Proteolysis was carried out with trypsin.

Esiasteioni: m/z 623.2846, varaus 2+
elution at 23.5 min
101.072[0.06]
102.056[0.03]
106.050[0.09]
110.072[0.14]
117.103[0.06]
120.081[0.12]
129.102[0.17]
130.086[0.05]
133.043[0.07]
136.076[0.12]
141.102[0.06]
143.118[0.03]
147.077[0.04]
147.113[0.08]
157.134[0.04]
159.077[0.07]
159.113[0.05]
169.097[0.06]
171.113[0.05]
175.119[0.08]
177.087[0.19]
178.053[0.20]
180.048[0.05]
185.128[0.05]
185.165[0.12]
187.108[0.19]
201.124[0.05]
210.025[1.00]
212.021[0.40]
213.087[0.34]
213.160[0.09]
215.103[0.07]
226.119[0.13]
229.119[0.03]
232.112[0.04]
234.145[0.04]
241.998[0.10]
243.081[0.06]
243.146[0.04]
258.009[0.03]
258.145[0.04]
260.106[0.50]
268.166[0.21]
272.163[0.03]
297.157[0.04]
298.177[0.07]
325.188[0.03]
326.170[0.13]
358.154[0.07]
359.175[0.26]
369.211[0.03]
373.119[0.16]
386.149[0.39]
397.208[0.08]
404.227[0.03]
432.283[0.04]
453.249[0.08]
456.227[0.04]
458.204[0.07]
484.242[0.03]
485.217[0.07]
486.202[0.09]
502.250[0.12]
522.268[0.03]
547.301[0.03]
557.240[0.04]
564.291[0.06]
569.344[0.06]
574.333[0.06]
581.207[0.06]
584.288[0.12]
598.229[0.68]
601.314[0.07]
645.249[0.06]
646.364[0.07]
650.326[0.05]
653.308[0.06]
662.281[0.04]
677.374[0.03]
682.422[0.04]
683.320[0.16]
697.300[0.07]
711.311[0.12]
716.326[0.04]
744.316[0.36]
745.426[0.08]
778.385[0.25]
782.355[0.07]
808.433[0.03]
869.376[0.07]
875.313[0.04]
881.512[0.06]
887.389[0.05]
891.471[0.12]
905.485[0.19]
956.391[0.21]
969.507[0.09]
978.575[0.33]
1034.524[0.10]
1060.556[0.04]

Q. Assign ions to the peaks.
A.
  101.07 imm. Q
  106.05 y(1)
  133.04 imm. C(cam)
  159.08 y(2)-H2O
  177.09 y(2)
  232.11 a(2)
  260.11 b(2)
  272.16 y(3)-H2O
  359.18 b(3)
  456.23 b(4)
  484.24 y(5)-H2O
  502.25 y(5)
  584.29 b(5)
  662.28 y(6)
  716.33 a(6)
  744.32 b(6)
  869.38 y(8)-H2O
  887.39 y(8)
  956.39 b(8)

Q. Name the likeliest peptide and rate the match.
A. VC[Carbamidomethyl]VPQC[Carbamidomethyl]PDIAS - 99%